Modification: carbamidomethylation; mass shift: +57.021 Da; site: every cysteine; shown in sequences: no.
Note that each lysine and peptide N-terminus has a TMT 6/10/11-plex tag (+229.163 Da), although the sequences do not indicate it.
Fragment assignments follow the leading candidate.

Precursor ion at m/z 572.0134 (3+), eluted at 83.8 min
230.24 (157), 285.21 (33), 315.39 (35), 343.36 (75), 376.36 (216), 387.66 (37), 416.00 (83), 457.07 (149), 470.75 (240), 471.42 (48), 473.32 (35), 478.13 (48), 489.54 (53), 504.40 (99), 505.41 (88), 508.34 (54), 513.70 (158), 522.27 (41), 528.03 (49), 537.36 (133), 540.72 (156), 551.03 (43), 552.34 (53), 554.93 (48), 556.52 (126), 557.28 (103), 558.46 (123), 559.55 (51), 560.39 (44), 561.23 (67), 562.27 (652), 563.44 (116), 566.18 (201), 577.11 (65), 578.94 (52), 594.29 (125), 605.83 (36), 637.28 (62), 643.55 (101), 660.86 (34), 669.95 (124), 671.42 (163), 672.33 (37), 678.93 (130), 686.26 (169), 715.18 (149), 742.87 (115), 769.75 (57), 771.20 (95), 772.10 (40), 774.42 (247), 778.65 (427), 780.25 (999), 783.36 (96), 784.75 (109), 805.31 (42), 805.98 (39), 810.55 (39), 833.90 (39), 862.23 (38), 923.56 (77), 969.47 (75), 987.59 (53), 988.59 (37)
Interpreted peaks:
b1+ 343.36
y1+ 376.36
y5++ 387.66
b6++ 470.75
y7++ 522.27
b3+ 558.46
b3+ isotope 559.55
y3+ 562.27
y3+ isotope 563.44
parent-H2O+++ 566.18
y8++ 578.94
b10++ 669.95
b4+ 671.42
b4+ isotope 672.33
y10++ 686.26
y5+ 774.42
Peptide call: INTLIRPDGQ[+0.9840]K
Probability correct: 95%
Runners-up: none close
Molecular formula: C70[13C]8H134N18[15N]2O22
Error: -0.4 ppm
Explained intensity: 34%
Backbone bonds with an ion: 6 of 10
Protein's organism: Paratrimastix pyriformis
Order not fixed by the main ion series: N2-T3, I5-R6, P7-D8, G9-Q10

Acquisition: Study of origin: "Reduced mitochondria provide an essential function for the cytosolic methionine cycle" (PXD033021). This one is from Paratrimastix pyriformis. Recorded for this sample: material: cells; tmt channels: differential centrifugation subcellular fractions (LOPIT). Protease: trypsin. Spectra from Orbitrap Fusion, fragmentation method CID. Fragments were measured at unit resolution, so match them within 0.5 m/z.